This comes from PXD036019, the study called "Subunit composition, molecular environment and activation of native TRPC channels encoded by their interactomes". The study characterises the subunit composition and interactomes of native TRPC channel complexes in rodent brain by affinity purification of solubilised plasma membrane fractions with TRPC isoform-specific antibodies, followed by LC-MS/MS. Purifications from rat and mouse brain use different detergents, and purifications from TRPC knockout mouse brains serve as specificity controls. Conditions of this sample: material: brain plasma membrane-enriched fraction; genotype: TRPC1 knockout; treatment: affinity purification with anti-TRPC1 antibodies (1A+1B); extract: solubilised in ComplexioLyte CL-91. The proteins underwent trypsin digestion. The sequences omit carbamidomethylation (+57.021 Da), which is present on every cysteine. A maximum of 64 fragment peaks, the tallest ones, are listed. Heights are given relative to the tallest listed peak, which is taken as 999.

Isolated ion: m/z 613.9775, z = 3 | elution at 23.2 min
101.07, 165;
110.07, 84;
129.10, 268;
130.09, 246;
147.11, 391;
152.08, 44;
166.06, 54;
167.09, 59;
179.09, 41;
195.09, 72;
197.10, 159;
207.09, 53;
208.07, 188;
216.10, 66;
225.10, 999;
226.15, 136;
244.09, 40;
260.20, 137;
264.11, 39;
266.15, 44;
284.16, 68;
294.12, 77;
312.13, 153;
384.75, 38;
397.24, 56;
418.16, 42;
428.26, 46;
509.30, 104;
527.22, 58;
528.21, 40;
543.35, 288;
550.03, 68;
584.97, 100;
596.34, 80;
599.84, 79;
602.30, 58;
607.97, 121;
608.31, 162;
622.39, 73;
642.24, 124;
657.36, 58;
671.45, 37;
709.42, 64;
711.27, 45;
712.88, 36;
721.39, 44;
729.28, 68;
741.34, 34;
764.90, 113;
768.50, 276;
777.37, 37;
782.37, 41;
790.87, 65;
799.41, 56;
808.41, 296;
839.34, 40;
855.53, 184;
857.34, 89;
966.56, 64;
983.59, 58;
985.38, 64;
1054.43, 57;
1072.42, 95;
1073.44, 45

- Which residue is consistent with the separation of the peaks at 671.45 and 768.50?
  That is a gap of 97.05, so it matches proline (P) (residue mass 97.05).

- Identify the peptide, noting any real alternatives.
  * SHSSQN[Deamidated]SQQSPKPSVIK 95%
* SHSSQ[Deamidated]NSQQSPKPSVIK 5%
Localization is not certain.

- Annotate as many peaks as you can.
  - 147.11: y1
- 260.20: y2
- 543.35: y5
- 671.45: y6
- 768.50: y7
- 384.75: y7(2+)
- 855.53: y8
- 428.26: y8(2+)
- 983.59: y9
- 599.84: y11(2+)
- 657.36: y12(2+)
- 721.39: y13(2+)
- 764.90: y14(2+)
- 808.41: y15(2+)
- 584.97: y16(3+)
- 225.10: b2
- 312.13: b3
- 527.22: b5
- 264.11: b5(2+)
- 642.24: b6
- 729.28: b7
- 857.34: b8
- 985.38: b9
- 1072.42: b10
- 741.34: b14(2+)
- 790.87: b15(2+)
- 129.10: y1-18
- 130.09: y1-17
- 966.56: y9-17
- 712.88: y13-17(2+)
- 799.41: y15-18(2+)
- 207.09: b2-18
- 294.12: b3-18
- 711.27: b7-18
- 839.34: b8-18
- 1054.43: b10-18
- 528.21: b10-17(2+)
- 197.10: a2
- 607.97: prec-18(3+)
- 608.31: prec-17(3+)
- 216.10: internal-SQ
- 226.15: internal-PK
- 244.09: internal-QN[Deamidated]
- 266.15: internal-PSV-18
- 284.16: internal-PSV
- 397.24: internal-PSVI
- 418.16: internal-SSQN[Deamidated]
- 509.30: internal-PKPSV
- 622.39: internal-PKPSVI
- 101.07: immonium Q
- 110.07: immonium H